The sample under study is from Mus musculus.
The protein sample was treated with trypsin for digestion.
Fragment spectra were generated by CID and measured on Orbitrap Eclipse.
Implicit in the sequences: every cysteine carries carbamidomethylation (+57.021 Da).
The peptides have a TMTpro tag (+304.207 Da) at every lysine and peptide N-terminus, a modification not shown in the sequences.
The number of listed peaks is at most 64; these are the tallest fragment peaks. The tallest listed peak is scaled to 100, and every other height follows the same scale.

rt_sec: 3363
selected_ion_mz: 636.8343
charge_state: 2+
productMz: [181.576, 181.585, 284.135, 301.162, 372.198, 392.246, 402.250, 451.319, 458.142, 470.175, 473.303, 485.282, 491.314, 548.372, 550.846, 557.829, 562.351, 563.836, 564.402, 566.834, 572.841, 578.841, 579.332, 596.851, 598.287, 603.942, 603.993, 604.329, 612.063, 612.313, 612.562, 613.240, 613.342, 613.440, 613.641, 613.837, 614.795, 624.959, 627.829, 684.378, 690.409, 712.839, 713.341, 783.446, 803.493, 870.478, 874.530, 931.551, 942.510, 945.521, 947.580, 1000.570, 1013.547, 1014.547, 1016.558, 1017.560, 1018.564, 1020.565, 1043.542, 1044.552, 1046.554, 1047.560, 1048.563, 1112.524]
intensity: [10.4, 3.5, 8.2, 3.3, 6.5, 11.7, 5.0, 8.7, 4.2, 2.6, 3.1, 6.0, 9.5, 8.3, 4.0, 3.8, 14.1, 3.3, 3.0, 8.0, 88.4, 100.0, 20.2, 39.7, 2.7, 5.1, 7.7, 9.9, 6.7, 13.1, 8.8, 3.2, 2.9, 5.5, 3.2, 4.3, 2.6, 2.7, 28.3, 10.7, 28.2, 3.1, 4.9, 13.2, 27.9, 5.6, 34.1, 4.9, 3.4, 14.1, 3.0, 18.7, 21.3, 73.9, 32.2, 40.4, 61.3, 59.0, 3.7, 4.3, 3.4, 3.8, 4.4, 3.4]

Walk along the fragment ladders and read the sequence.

In neutral form, the 2+ precursor at m/z 636.8343 has a mass of 1271.654 Da.

The b series goes from the N-terminus, and its starting value is a proton (1.007):
b1 392.246: +391.239 = S with the terminal +304.21
b2 491.314: +99.068 = V
b3 562.351: +71.037 = A
b4 690.409: +128.058 = Q
b5 803.493: +113.084 = L/I
b6 874.530: +71.037 = A
b7 931.551: +57.021 = G
Remainder from the last b ion to MH+ minus water: 323.10 = a gap (could be C(+57.02) + Y, in either order)

From these steps alone: SVAQLAG[323.10]. Each L may be isoleucine.

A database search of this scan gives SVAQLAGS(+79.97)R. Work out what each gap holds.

The gap of 323.10 is S(+79.97)R, calculated 323.099.
Whole peptide: calculated 1271.656 Da, measured 1271.654.

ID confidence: almost certain
Identified fragments: b6 at 874.530 | p-H2O++ at 627.829 | b4 at 690.409 | b5 at 803.493 | b8-H3PO4 at 1000.570 | b3 at 562.351 | y8-H3PO4 at 783.446 | b1 at 392.246 | y7-H3PO4 at 684.378 | b2 at 491.314 | y4-H3PO4 at 372.198 | y5-H3PO4 at 485.282 | b7 at 931.551 | y3-H3PO4 at 301.162 | b2-H2O at 473.303 | y6-H3PO4 at 613.342 | y4 at 470.175